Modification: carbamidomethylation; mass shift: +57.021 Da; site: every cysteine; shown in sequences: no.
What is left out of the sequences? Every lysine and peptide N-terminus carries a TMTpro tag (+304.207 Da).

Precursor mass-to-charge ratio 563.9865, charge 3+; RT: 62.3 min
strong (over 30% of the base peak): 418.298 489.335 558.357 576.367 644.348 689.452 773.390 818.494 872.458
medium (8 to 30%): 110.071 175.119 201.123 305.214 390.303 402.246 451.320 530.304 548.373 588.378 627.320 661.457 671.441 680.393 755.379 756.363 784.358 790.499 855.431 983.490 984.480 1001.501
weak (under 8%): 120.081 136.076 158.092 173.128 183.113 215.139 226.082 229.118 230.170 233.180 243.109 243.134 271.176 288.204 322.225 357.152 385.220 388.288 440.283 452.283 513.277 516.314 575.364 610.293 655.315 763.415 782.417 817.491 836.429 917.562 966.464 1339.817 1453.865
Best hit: IASLEVENQNLR
How sure: 99%
Modified residues: only the fixed ones
Calculated monoisotopic mass: 1688.9382 Da
Cleavages seen: 11 of 11
Measured neutral mass: 1688.938 Da
Residues the ladder does not order: none
Explained peaks:
mz,ion
576.367,b3
773.390,y6
818.494,b5
644.348,y5
872.458,y7
689.452,b4
558.357,b3-H2O
489.335,b2
418.298,b1
1001.501,y8
175.119,y1
671.441,b4-H2O
530.304,y4
756.363,y6-NH3
201.123,internal SL
402.246,y3
755.379,y6-H2O
305.214,tag ion
661.457,a4
390.303,a1
983.490,y8-H2O
790.499,a5
627.320,y5-NH3
984.480,y8-NH3
855.431,y7-NH3
548.373,a3
183.113,internal SL-H2O
288.204,y2
229.118,internal EV
243.109,internal NQ
513.277,y4-NH3
917.562,b6
173.128,internal SL-CO
243.134,internal LE
385.220,y3-NH3
158.092,y1-NH3
357.152,internal NQN
215.139,internal LE-CO
271.176,y2-NH3

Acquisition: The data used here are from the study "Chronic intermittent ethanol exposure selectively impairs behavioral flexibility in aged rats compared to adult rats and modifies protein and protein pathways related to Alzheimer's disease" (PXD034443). Sample origin: Rattus norvegicus. Sample details: material: hippocampus; time: young adult (8 weeks old at start); tmt mix: ethanol gavage and water gavage rats; fraction: 23. The digesting enzyme was trypsin. Spectra were acquired on Q Exactive HF.